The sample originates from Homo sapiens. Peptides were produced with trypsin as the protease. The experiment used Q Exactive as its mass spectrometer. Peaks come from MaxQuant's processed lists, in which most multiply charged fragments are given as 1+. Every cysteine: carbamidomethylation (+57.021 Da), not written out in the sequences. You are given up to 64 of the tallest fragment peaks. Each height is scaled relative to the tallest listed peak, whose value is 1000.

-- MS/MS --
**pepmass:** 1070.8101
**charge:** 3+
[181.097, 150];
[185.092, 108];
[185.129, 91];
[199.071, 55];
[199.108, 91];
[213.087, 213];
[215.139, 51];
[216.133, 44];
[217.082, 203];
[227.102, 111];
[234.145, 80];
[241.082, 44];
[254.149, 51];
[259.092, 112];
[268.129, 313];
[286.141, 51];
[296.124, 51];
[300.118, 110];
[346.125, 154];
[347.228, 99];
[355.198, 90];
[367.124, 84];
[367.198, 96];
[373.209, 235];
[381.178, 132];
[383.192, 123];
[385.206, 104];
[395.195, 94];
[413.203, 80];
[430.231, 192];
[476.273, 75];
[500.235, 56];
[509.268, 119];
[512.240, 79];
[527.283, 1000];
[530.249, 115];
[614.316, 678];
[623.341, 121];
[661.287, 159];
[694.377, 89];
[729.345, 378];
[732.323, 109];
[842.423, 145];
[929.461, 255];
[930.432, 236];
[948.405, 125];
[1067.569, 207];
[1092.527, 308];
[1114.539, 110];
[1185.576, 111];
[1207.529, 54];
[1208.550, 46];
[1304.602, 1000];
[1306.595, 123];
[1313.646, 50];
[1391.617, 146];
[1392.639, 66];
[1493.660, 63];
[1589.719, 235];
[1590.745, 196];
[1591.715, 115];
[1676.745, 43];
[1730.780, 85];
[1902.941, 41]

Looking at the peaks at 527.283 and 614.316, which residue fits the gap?
Gap: 87.033 | Match: serine (S) | Residue mass: 87.032

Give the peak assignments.
mz,ion
373.209,y3
430.231,y4
527.283,y5
614.316,y6
729.345,y7
842.423,y8
929.461,y9
1092.527,y10
1207.529,y11
1304.602,y12
1391.617,y13
1589.719,y15
1676.745,y16
185.129,b2
530.249,b5
661.287,b6
732.323,b7
948.405,b9
355.198,y3-H2O
413.203,y4-NH3
509.268,y5-H2O
1730.780,y17-NH3
254.149,b3-H2O
383.192,b4-H2O
512.240,b5-H2O
181.097,internal-PT-H2O
185.092,internal-SP
199.071,internal-SE-H2O
199.108,internal-PT
213.087,internal-PD
215.139,internal-TL
217.082,internal-SE
227.102,internal-PE
241.082,internal-EE-H2O
259.092,internal-EE
268.129,internal-SPT-H2O
286.141,internal-SPT
300.118,internal-SPD
346.125,internal-SEE
381.178,internal-PGPE

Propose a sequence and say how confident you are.
- ALSEEMADTLEEGSASPTSPDYSLDSPGPEK | 0.99

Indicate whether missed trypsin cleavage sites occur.
No.

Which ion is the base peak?
mz=527.283; ion=y5; description=the last 5 residues (PGPEK), charge 1+

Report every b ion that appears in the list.
b2, b5, b6, b7 and b9.

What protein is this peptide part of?
SAM and SH3 domain-containing protein 3 (SASH3, O75995), residues 95 to 125.